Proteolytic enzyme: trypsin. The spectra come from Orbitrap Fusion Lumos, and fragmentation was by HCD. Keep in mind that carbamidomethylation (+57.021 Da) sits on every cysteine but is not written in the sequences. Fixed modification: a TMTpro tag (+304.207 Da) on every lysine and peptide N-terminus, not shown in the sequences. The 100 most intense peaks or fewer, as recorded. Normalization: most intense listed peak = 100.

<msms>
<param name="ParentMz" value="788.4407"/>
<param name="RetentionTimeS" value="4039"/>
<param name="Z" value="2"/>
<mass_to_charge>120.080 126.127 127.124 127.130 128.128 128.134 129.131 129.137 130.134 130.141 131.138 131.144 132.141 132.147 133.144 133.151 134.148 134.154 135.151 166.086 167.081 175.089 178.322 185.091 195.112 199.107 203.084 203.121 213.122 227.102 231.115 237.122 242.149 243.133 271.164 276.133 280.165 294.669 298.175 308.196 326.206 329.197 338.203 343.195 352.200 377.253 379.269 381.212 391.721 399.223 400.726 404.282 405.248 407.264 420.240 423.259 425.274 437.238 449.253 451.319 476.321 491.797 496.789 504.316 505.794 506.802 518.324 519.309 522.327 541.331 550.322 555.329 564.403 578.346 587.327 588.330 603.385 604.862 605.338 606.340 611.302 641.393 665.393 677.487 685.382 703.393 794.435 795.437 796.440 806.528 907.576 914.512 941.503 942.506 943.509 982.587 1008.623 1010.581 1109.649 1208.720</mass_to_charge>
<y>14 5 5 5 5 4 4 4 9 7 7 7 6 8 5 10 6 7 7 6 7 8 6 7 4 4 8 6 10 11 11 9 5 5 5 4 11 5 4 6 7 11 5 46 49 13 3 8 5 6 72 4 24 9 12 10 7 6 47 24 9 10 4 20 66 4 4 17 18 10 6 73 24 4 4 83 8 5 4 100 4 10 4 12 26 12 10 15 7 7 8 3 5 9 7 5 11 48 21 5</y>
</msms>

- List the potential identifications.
  DVSPPPLVVMAF
ID confidence: confident, 99%

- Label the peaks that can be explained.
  [(166.086, "y1"), (237.122, "y2"), (420.240, "b1"), (519.309, "b2"), (606.340, "b3"), (703.393, "b4"), (1010.581, "b7"), (1109.649, "b8"), (1208.720, "b9"), (588.330, "b3-H2O"), (685.382, "b4-H2O"), (578.346, "a3"), (982.587, "a7"), (308.196, "int. PPL"), (381.212, "int. VSPP"), (405.248, "int. PPPL"), (407.264, "int. PPLV"), (504.316, "int. PPPLV"), (603.385, "int. PPPLVV"), (120.080, "F immonium"), (126.127, "tag reporter"), (127.124, "tag reporter"), (127.130, "tag reporter"), (128.128, "tag reporter"), (128.134, "tag reporter"), (129.131, "tag reporter"), (129.137, "tag reporter"), (130.134, "tag reporter"), (130.141, "tag reporter"), (131.138, "tag reporter"), (131.144, "tag reporter"), (132.141, "tag reporter"), (132.147, "tag reporter"), (133.144, "tag reporter"), (133.151, "tag reporter"), (134.148, "tag reporter"), (134.154, "tag reporter"), (135.151, "tag reporter")]

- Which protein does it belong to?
  DNA polymerase alpha catalytic subunit (POLA1, P09884), residues 531 to 542.

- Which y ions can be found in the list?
  y1 and y2.

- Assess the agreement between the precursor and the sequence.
  Theoretical m/z 788.4424; mass error -2.2 ppm.

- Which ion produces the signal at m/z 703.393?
  m/z: 703.393 | Ion: b4 | Description: the first 4 residues (DVSP), charge 1+